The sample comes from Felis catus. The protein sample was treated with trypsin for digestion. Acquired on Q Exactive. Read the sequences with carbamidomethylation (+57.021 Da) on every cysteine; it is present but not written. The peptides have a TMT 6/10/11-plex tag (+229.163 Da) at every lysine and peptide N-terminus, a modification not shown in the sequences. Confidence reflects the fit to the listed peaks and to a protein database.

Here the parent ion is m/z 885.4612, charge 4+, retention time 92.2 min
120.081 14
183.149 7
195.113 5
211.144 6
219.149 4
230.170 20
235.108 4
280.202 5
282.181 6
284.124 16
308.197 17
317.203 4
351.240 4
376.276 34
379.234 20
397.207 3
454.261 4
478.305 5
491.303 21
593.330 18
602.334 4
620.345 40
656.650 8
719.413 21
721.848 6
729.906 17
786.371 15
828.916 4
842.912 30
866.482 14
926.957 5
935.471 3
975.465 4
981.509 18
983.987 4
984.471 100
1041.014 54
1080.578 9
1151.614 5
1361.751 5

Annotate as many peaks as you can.
imm F at 120.08, internal LP-28 at 183.15, internal PP at 195.11, internal LP at 211.14, cleaved tag at 230.17, internal LPA at 282.18, internal PAD at 284.12, internal LPP at 308.20, b1 at 317.20, y1 at 376.28, internal PPLA at 379.23, internal LPAD at 397.21, b2 at 454.26, internal PPLAV at 478.31, y2 at 491.30, internal PPLAVD at 593.33, y3-18 at 602.33, y3 at 620.35, b15^3 at 656.65, y4 at 719.41, b10^2 at 721.85, y11^2 at 729.91, b11^2 at 786.37, b12^2 at 842.91, y5 at 866.48, b14^2 at 926.96, b15-18^2 at 975.47, y6 at 981.51, b15^2 at 984.47, b16^2 at 1041.01, y7 at 1080.58, y8 at 1151.61, y10 at 1361.75

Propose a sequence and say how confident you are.
SHCISEVERDELPADLPPLAVDFVEDK (0.99)

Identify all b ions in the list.
b1, b2, b10, b11, b12, b14, b15 and b16.

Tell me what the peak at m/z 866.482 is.
Peak at m/z 866.482, assigned y5: the last 5 residues (FVEDK), charge 1+.